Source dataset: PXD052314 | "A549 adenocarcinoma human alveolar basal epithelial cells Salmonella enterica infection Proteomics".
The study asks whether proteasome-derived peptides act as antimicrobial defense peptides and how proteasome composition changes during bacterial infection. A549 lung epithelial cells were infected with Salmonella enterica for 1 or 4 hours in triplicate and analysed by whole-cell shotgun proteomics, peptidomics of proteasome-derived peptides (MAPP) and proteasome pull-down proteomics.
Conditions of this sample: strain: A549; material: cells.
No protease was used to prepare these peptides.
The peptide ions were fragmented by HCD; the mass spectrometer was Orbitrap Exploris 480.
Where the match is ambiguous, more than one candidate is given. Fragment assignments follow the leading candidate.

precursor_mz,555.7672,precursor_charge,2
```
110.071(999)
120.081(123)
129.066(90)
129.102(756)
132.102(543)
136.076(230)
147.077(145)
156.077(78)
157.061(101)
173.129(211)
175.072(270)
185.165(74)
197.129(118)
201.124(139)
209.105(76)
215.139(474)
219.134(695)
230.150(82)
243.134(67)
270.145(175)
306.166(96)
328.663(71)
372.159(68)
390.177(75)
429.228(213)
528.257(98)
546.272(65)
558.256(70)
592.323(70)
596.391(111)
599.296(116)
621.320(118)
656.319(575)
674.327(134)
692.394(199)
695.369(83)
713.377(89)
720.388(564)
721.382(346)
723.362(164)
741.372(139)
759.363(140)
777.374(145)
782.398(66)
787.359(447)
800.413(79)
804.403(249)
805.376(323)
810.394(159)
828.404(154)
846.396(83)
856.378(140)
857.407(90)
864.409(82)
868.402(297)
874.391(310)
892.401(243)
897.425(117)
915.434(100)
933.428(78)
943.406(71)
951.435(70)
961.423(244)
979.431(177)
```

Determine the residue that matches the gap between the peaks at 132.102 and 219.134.
The interval measures 87.032 and matches serine (S), residue mass 87.032.

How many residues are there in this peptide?
10 residues in total.

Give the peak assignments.
129.066 [AG internal], 132.102 [y1], 147.077 [SS-CO internal], 157.061 [SS-H2O internal], 175.072 [SS internal], 201.124 [y2-H2O], 215.139 [a2], 219.134 [y2], 243.134 [b2], 306.166 [y3], 328.663 [b6-H2O^2], 372.159 [b3-H2O], 528.257 [b4-H2O], 546.272 [b4], 599.296 [b5-H2O], 656.319 [b6-H2O], 674.327 [b6], 741.372 [b7-CH4SO], 777.374 [a7], 787.359 [b7-H2O], 804.403 [y8-CH4SO], 805.376 [b7], 828.404 [b8-CH4SO], 864.409 [a8], 868.402 [y8], 874.391 [b8-H2O], 892.401 [b8], 915.434 [b9-CH4SO], 951.435 [a9], 961.423 [b9-H2O], 979.431 [b9]

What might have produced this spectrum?
#1 EIM(ox)RAGMSSL (almost certain)

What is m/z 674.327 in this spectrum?
The ion observed at m/z 674.327 is b6. It represents the first 6 residues (EIMRAG), charge 1+.

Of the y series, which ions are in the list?
y1, y2, y3 and y8.

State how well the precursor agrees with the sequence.
The m/z should be 555.7677 in theory, so the error is -1.0 ppm.